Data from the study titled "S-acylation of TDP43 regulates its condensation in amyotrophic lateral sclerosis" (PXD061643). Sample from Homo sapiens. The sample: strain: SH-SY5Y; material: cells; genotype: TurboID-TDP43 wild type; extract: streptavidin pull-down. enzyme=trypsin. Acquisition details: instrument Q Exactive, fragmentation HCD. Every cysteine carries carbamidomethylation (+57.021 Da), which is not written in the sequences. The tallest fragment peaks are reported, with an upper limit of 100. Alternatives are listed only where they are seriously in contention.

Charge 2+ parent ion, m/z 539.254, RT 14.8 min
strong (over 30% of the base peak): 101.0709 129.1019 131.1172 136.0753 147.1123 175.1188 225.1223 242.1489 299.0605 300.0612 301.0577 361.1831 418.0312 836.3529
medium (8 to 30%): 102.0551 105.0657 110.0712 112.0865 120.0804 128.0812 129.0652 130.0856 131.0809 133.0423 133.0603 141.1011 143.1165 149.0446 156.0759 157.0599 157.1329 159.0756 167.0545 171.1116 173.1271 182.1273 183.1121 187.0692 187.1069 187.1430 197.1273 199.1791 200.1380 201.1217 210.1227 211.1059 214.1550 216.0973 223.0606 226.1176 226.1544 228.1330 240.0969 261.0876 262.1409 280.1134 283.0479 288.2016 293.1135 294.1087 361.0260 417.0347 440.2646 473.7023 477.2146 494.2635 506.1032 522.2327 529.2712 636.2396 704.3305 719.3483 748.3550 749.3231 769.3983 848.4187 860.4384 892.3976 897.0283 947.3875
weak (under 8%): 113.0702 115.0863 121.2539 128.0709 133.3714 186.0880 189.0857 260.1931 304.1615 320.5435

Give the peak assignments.
175.1188 = y1 +R, 304.1615 = y2 +E, 361.1831 = y3 +G, 636.2396 = y5 +CD, 749.3231 = y6 +I, 836.3529 = y7 +S, 242.1489 = b2 +LQ, 947.3875 = y8-NH3, 473.7023 = y8-H2O^2, 225.1223 = b2-NH3, 214.1550 = a2, 101.0709 = Imm-Q, 102.0551 = Imm-E, 112.0865 = Imm-R-NH3, 133.0423 = Imm-C(cam)

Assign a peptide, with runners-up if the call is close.
1. LQSICDGER - 99%

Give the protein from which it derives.
Glycolipid transfer protein (GLTP, Q9NZD2), residues 108 to 116.

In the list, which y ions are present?
y1, y2, y3, y5, y6 and y7.